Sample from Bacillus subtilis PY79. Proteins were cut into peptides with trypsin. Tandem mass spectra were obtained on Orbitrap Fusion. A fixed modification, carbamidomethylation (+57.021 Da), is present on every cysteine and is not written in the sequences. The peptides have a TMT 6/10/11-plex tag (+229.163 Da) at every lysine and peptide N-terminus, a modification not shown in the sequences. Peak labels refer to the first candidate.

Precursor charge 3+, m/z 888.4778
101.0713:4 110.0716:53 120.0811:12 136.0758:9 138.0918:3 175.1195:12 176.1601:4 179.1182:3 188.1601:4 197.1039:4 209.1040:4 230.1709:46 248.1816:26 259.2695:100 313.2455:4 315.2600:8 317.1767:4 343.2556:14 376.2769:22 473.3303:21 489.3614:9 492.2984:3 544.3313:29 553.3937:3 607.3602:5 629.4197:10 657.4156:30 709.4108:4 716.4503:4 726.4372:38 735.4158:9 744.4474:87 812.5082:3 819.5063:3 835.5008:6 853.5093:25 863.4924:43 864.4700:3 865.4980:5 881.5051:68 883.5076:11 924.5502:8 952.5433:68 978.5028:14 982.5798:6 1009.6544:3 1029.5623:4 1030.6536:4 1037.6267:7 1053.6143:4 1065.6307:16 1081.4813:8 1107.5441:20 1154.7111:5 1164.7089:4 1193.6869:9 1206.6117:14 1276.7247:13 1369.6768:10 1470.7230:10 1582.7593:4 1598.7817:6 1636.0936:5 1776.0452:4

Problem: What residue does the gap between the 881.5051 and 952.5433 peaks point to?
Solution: The spacing of 71.0382 matches alanine (A), whose residue mass is 71.0371.

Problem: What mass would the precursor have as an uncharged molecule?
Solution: Mass (neutral) 2662.412 Da, computed as (m/z − 1.00728) × 3.

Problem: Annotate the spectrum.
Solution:
- y1, 175.1195
- y5, 607.3602
- y6, 735.4158
- y8, 978.5028
- y9, 1107.5441
- y10, 1206.6117
- y11, 1369.6768
- y12, 1470.7230
- y13, 1598.7817
- b1, 343.2556
- b3, 544.3313
- b4, 657.4156
- b5, 744.4474
- b6, 881.5051
- b7, 952.5433
- b8, 1065.6307
- b9, 1193.6869
- b5-H2O, 726.4372
- b6-H2O, 863.4924
- b10-H2O, 1276.7247
- a1, 315.2600
- a4, 629.4197
- a5, 716.4503
- a6, 853.5093
- a7, 924.5502
- a8, 1037.6267
- int HA, 209.1040
- imm Q, 101.0713
- imm H, 110.0716
- imm F, 120.0811
- imm Y, 136.0758
- cleaved tag, 230.1709

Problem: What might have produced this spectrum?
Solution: LSNISHAIQTYVENEQFSVVR
Posterior probability: 90%

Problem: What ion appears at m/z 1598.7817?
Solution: For m/z 1598.7817, the assignment is y13: the last 13 residues (QTYVENEQFSVVR), charge 1+.

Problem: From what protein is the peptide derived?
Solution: Methionine aminopeptidase 1 (map, P19994), residues 143 to 163.

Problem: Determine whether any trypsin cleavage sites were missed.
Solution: No.

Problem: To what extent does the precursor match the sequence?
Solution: Using the theoretical m/z of 888.4712, one obtains an error of +7.4 ppm.